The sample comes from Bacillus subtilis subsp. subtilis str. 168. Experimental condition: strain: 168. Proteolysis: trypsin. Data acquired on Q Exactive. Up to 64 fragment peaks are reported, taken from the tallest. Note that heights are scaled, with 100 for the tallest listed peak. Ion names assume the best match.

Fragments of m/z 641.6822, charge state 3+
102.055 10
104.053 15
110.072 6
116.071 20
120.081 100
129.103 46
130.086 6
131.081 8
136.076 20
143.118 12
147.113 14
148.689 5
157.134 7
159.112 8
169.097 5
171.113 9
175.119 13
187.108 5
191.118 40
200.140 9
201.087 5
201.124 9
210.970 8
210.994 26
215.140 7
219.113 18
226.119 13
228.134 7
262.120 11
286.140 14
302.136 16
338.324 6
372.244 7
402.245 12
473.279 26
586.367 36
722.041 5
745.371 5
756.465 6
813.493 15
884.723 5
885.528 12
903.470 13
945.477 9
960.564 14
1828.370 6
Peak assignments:
- E immonium, 102.055
- F immonium, 120.081
- int(GI-CO), 143.118
- int(GI), 171.113
- y1, 175.119
- a2, 191.118
- int(LN-CO), 200.140
- int(EA), 201.087
- int(SI), 201.124
- b2, 219.113
- int(LN), 228.134
- int(FGG), 262.120
- y3, 402.245
- y4, 473.279
- y5, 586.367
- y7, 756.465
- y8, 813.493
- b9-H2O, 945.477
- y9, 960.564
Match: AFEADKTSIFGGIIALNR
How sure: strong, 90%
PTMs: none | Theoretical neutral mass: 1922.0262 Da | Backbone bonds with an ion: 8 of 17 | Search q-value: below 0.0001 | Taxon: Bacillus subtilis | Order not fixed by the main ion series: A1-F2, E3-I9, G12-I13, L16-N17